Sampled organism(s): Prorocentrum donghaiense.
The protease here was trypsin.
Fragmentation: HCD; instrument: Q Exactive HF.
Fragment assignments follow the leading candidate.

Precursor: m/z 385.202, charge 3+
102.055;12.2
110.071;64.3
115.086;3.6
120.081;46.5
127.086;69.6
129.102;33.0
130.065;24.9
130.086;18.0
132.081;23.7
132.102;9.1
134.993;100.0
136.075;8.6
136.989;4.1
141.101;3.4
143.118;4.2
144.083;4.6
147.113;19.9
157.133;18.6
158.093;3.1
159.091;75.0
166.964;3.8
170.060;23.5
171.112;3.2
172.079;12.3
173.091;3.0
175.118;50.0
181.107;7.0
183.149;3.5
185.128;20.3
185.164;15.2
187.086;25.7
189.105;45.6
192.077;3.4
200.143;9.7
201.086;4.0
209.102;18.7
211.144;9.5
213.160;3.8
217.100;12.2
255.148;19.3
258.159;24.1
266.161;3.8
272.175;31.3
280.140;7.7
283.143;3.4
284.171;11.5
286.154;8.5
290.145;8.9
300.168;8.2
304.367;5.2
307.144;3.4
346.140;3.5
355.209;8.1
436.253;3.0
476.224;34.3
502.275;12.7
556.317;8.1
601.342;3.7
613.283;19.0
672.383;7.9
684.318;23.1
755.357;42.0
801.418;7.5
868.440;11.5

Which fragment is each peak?
175.118,y1 +R
290.145,y2 +D
476.224,y3 +W
613.283,y4 +H
307.144,y4++
684.318,y5 +A
755.357,y6 +A
868.440,y7 +L
286.154,b2 +VW
158.093,y1-NH3
258.159,a2
280.140,AAH internal
110.071,imm. H
159.091,imm. W

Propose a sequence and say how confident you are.
VWLAAHWDR (confident, 98%)

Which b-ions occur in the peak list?
b2.

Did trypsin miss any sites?
Missed sites: 0.